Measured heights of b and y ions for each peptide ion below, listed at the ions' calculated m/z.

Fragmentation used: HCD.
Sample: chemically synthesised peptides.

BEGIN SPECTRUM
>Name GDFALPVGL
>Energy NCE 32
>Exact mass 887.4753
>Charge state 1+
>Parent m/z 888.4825
m/z	Intensität	Zuordnung
189.123	3	y2
288.192	8	y3
320.124	34	b3
385.245	100	y4
391.161	40	b4
498.329	7	y5
504.245	10	b5
601.298	3	b6
END SPECTRUM

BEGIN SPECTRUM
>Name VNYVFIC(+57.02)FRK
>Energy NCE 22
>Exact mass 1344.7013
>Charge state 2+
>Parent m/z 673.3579
m/z	Intensität	Zuordnung
147.113	6	y1
214.119	44	b2
303.214	5	y2
377.182	76	b3
450.282	8	y3
476.250	25	b4
485.271	4	y7²⁺
566.802	58	y8²⁺
600.305	5	b9²⁺
610.313	29	y4
623.319	16	b5
623.824	35	y9²⁺
723.397	33	y5
736.403	5	b6
870.465	100	y6
969.534	38	y7
1132.597	30	y8
END SPECTRUM

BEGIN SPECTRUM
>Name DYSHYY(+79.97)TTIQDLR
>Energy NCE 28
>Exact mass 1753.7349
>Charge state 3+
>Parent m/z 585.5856
m/z	Intensität	Zuordnung
175.119	11	y1
279.098	5	b2
288.203	60	y2
322.690	5	y5²⁺
403.230	25	y3
531.289	100	y4
644.373	29	y5
666.252	16	b5
738.830	14	y11²⁺
745.420	12	y6
909.281	16	b6
1010.329	5	b7
1111.377	19	b8
END SPECTRUM

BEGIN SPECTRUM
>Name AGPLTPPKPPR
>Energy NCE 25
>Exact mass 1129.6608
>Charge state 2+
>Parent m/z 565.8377
m/z	Intensität	Zuordnung
175.119	2	y1
226.119	6	b3
339.203	4	b4
346.216	14	y6²⁺
369.224	8	y3
396.740	6	y7²⁺
440.250	25	b5
501.808	29	y9²⁺
530.319	7	y10²⁺
537.303	1	b6
594.372	6	y5
691.425	100	y6
762.451	2	b8
792.473	16	y7
905.557	3	y8
END SPECTRUM

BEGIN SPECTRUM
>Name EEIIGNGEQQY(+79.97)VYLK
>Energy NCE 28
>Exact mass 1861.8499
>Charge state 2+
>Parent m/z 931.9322
m/z	Intensität	Zuordnung
147.113	22	y1
259.092	52	b2
372.177	70	b3
423.260	31	y3
485.261	8	b4
522.329	13	y4
689.806	8	y11²⁺
746.348	36	y12²⁺
765.358	9	y5
1150.518	8	y8
1207.539	54	y9
1321.582	30	y10
1378.604	100	y11
END SPECTRUM

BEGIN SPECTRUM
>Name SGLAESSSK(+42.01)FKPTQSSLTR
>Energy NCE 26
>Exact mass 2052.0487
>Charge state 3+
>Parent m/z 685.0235
m/z	Intensität	Zuordnung
145.061	2	b2
258.145	26	b3
276.167	1	y2
329.182	8	b4
445.241	4	y8²⁺
458.225	5	b5
509.288	3	y9²⁺
545.257	1	b6
563.315	2	y5
582.822	3	y10²⁺
667.875	4	y11²⁺
691.373	1	y6
711.391	12	y12²⁺
754.907	22	y13²⁺
792.421	1	y7
798.423	73	y14²⁺
862.944	78	y15²⁺
889.474	25	y8
898.463	100	y16²⁺
955.005	5	y17²⁺
983.516	2	y18²⁺
1017.569	3	y9
1036.495	1	b10
1164.637	2	y10
END SPECTRUM